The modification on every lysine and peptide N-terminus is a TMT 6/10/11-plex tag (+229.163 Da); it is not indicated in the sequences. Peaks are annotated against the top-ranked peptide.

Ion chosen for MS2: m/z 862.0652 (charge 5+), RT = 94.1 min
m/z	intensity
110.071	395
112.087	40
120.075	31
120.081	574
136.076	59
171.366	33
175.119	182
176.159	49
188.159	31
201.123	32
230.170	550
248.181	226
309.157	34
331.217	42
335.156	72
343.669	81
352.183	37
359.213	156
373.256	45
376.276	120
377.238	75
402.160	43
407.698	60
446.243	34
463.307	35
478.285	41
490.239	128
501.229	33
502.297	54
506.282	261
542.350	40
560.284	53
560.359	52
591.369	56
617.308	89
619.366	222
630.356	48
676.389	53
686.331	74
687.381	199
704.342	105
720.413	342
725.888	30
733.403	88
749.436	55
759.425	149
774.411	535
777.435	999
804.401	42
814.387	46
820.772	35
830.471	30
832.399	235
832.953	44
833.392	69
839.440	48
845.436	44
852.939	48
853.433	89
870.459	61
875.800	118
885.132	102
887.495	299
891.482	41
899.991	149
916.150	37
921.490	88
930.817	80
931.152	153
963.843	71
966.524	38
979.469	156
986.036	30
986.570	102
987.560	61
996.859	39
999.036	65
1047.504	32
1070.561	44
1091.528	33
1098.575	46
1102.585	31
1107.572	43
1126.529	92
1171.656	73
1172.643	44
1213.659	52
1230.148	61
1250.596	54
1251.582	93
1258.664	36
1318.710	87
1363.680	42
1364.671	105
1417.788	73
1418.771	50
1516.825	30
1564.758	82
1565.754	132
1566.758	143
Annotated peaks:
175.119  y1
373.256  y3
502.297  y4
630.356  y5
687.381  y6
774.411  y7
887.495  y8
986.570  y9
1171.656  y11
1318.710  y12
1417.788  y13
1516.825  y14
446.243  b2
560.284  b3
617.308  b4
704.342  b5
832.399  b6
979.469  b7
1126.529  b8
899.991  b12²⁺
999.036  b14²⁺
1172.643  b17²⁺
1230.148  b18²⁺
1258.664  b19²⁺
839.440  b19³⁺
885.132  b20³⁺
930.817  b21³⁺
963.843  b22³⁺
996.859  b23³⁺
1107.572  b26³⁺
870.459  y8-NH3
1098.575  y20-NH3²⁺
686.331  b5-H2O
814.387  b6-H2O
891.482  b12-NH3²⁺
804.401  a6
201.123  int. IS
402.160  int. SGQE
542.350  int. TTK-H2O
560.359  int. TTK
110.071  imm(H)
112.087  imm(R-NH3)
120.081  imm(F)
230.170  intact tag
931.152  b21³⁺ 13C
Likeliest peptide: DTNGSQFFITTKPTPHLDGHHVVFGQVISGQEVVR
Conf.: high
Modifications: only the fixed ones; Formula: C188[13C]8H303N51[15N]2O56; Precursor mass error: +4.5 ppm; Share of listed intensity explained: 51%; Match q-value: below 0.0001; From protein: Peptidyl-prolyl cis-trans isomerase G (PPIG, Q13427); Protein positions: 118-152; Observed mass: 4305.290 Da

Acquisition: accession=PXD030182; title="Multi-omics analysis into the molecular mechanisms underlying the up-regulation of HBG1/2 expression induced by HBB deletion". Material from Homo sapiens was analysed. Conditions of this sample: strain: HUDEP2; material: cells; mixed conditions: wild type and HBB knockout. Digestion enzyme: trypsin. Instrument and fragmentation method: LTQ Orbitrap, HCD.